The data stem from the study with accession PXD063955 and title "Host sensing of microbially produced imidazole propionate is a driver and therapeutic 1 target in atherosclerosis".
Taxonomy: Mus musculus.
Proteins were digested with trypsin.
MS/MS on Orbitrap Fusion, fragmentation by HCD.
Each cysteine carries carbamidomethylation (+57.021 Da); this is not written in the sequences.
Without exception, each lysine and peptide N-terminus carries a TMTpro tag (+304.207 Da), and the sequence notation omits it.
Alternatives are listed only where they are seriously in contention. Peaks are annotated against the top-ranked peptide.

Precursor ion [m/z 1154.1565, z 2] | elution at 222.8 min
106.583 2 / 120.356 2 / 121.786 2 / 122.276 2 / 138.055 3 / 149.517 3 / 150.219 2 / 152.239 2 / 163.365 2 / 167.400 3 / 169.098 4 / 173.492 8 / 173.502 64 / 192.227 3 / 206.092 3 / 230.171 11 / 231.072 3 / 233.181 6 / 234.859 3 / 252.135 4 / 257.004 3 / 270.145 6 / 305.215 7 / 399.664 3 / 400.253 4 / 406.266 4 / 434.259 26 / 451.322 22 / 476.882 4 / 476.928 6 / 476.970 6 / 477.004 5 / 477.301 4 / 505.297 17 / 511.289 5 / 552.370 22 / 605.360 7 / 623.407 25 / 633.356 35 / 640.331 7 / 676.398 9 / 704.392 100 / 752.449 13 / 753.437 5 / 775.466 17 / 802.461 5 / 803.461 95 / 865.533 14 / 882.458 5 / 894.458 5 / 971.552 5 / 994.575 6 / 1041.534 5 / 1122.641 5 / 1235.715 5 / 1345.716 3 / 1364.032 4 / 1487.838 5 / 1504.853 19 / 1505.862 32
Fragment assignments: [(169.098, "internal-PA"), (252.135, "internal-PAT-H2O"), (270.145, "internal-PAT"), (305.215, "intact tag"), (406.266, "a1"), (434.259, "b1"), (451.322, "y1"), (477.301, "a2"), (505.297, "b2"), (511.289, "internal-PATLQ"), (552.370, "y2"), (605.360, "a3"), (623.407, "y3"), (633.356, "b3"), (640.331, "internal-PATLQE"), (676.398, "a4"), (704.392, "b4"), (752.449, "y4"), (775.466, "a5"), (802.461, "y12++"), (803.461, "b5"), (865.533, "y5"), (971.552, "b7"), (994.575, "y6"), (1122.641, "y7"), (1235.715, "y8"), (1487.838, "y11-NH3"), (1504.853, "y11"), (1505.862, "y11 M+1")]
Best match: EAQAVPATLQELEATK [0.99]
Calculated monoisotopic mass: 2306.2979 Da; Precursor mass error: +0.2 ppm; Matched intensity: 74%; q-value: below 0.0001; Species: Mus musculus; Order not fixed by the main ion series: P6-A7